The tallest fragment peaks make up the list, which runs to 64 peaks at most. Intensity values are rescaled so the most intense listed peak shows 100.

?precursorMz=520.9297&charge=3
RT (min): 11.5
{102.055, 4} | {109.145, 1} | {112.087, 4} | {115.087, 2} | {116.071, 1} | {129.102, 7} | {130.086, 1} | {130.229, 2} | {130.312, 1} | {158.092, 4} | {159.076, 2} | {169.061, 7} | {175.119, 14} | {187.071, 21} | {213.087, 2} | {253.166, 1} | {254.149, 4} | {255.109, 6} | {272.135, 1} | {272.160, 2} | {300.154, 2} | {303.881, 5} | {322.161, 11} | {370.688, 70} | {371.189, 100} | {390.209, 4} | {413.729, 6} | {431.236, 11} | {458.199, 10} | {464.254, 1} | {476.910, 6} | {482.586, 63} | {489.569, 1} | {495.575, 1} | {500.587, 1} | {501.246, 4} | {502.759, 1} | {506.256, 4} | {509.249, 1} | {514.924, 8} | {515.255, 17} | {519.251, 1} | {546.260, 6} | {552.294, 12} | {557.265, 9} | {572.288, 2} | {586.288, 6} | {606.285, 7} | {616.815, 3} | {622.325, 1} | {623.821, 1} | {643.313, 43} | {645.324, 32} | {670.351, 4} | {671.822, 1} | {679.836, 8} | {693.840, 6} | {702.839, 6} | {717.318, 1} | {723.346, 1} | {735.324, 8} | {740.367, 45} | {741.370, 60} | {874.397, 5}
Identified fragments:
- imm E, 102.055
- imm R-NH3, 112.087
- y1-NH3, 158.092
- y1, 175.119
- b2-NH3, 255.109
- b2, 272.135
- y3, 390.209
- b7²⁺, 413.729
- b4, 458.199
- y12³⁺, 482.586
- y4-H2O, 501.246
- y8²⁺, 502.759
- precursor-H2O³⁺, 514.924
- precursor-NH3³⁺, 515.255
- y4, 519.251
- y9²⁺, 552.294
- b5, 557.265
- b10²⁺, 586.288
- y5, 606.285
- y10²⁺, 616.815
- b11²⁺, 643.313
- y11²⁺, 645.324
- b6, 670.351
- b12²⁺, 693.840
- y6-H2O, 717.318
- y6, 735.324
- y7-NH3, 874.397
Leading candidate: DRGEVIRESENTR (high, 99%)
Modified residues: none; Calculated mass: 1559.7652 Da; Precursor mass error: +1.3 ppm; Share of listed intensity explained: 42%; Cleavages seen: 12 of 12; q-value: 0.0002; Source protein: Titin (TTN, Q8WZ42); Precursor neutral mass: 1559.767 Da

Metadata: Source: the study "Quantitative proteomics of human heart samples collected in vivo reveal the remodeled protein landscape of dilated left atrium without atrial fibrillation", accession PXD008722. Sample species: Homo sapiens. The sample: material: right atrium biopsy; clinical group: mitral valve regurgitation; fraction: 5. Digestion of the proteins employed trypsin. Data were collected with HCD fragmentation on Q Exactive.